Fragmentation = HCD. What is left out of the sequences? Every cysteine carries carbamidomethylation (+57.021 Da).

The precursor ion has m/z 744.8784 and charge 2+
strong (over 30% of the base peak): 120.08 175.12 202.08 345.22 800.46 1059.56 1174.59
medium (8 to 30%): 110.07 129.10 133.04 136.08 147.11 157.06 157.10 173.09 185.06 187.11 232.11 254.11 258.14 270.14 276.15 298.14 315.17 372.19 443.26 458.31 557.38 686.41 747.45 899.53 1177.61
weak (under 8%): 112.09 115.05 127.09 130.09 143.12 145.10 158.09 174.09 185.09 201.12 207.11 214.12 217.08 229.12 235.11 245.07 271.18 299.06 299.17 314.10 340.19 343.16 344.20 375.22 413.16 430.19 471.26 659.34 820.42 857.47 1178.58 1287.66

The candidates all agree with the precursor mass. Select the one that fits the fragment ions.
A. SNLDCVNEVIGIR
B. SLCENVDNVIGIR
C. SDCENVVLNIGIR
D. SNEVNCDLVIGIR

A.

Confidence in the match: firm
Annotation: 175.12 = y1+, 345.22 = y3+, 458.31 = y4+, 557.38 = y5+, 686.41 = y6+, 800.46 = y7+, 899.53 = y8+, 1059.56 = y9+, 1174.59 = y10+, 1287.66 = y11+, 202.08 = b2+, 315.17 = b3+, 430.19 = b4+, 158.09 = y1-NH3+, 271.18 = y2-NH3+, 185.06 = b2-NH3+, 298.14 = b3-NH3+, 413.16 = b4-NH3+, 174.09 = a2+, 201.12 = internal LD-CO, 214.12 = internal VN, 229.12 = internal LD, 343.16 = internal NLD, 112.09 = immonium R-NH3, 133.04 = immonium C(cam)